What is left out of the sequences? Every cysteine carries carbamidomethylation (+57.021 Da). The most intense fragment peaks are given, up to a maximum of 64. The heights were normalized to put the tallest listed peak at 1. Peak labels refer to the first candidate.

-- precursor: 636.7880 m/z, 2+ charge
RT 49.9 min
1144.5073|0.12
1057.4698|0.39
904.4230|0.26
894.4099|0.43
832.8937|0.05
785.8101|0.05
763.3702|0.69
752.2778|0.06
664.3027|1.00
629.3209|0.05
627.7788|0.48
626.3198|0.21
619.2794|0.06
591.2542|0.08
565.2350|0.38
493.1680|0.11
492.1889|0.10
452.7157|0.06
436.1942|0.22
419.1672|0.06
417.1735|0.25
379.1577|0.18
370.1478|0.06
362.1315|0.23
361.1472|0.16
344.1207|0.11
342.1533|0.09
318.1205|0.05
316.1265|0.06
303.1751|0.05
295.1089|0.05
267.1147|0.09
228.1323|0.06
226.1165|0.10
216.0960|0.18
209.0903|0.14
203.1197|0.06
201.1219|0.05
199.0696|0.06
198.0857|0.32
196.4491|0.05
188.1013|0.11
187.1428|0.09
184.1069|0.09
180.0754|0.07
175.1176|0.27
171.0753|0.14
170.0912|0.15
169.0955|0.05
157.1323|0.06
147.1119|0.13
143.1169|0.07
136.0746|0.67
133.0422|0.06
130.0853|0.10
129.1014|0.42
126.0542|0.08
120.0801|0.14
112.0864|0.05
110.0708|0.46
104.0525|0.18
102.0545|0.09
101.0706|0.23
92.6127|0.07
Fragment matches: 175.1176: y1; 436.1942: y3; 565.2350: y4; 664.3027: y5; 763.3702: y6; 894.4099: y7; 1057.4698: y8; 1144.5073: y9; 216.0960: b2; 379.1577: b3; 318.1205: y2-NH3; 419.1672: y3-NH3; 198.0857: b2-H2O; 199.0696: b2-NH3; 361.1472: b3-H2O; 362.1315: b3-NH3; 492.1889: b4-H2O; 493.1680: b4-NH3; 591.2542: b5-H2O; 101.0706: a1; 188.1013: a2; 627.7788: p-H2O 2+; 267.1147: YM-CO internal; 295.1089: YM internal; 102.0545: Imm-E; 104.0525: Imm-M; 112.0864: Imm-R-NH3; 133.0422: Imm-C(cam); 136.0746: Imm-Y
Candidate: QSYMVVETCR (very strong, 99%)
Formula: C52H85N15O18S2; Monoisotopic mass: 1271.5638 Da; Error: -1.9 ppm; Matched intensity: 64%; Source protein: Uncharacterized protein (A0A671UBK6); Residues: 1012-1021; Taxon: Sparus aurata; Observed mass: 1271.561 Da; Order not fixed by the main ion series: T8-C9

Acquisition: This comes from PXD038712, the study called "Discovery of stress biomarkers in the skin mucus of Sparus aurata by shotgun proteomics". Sample from Sparus aurata. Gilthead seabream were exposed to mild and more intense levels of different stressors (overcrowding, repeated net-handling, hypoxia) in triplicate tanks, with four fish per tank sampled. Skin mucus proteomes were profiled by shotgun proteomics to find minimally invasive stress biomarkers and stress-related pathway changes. Experimental condition: material: skin mucus; treatment: repeated net-handling. Protease for the digest: trypsin. These spectra were measured on Q Exactive.